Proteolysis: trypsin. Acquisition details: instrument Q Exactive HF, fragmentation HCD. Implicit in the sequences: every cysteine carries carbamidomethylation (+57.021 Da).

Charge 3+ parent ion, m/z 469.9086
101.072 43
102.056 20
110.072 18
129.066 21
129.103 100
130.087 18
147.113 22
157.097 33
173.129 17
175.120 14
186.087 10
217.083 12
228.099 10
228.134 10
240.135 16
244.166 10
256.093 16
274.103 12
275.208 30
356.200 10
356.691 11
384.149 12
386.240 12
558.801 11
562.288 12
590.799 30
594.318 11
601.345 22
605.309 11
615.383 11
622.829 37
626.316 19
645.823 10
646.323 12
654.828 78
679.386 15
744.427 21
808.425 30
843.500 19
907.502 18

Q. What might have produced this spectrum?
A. VGAGSEVEM[Oxidation]KEKK, probability 0.99

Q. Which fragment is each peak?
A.
mz,ion
129.103,a2
654.828,y12^2
101.072,internal-GA-CO
622.829,y12-CH4SO^2
157.097,b2
590.799,y10^2
275.208,y2
808.425,y6
147.113,y1
744.427,y6-CH4SO
129.066,internal-GA
102.056,immonium E
843.500,y7-CH4SO
626.316,y11^2
130.087,y1-NH3
907.502,y7
256.093,internal-GSE-H2O
679.386,y5
217.083,internal-SE
386.240,y3-H2O
562.288,y9^2
646.323,y12-H2O^2+i
274.103,internal-GSE
558.801,y10-CH4SO^2
594.318,y11-CH4SO^2
615.383,y5-CH4SO
228.134,b3
186.087,internal-GAG
645.823,y12-H2O^2

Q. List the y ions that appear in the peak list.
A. y1, y2, y5, y6, y7, y9, y10, y11 and y12.

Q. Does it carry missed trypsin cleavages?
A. 2: after K10 and K12.

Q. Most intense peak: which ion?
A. The peak at m/z 129.103 comes from a2, that is, the first 2 residues (VG), charge 1+, minus CO.

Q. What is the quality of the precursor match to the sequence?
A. Theory gives m/z 469.9098; the error is then -2.5 ppm.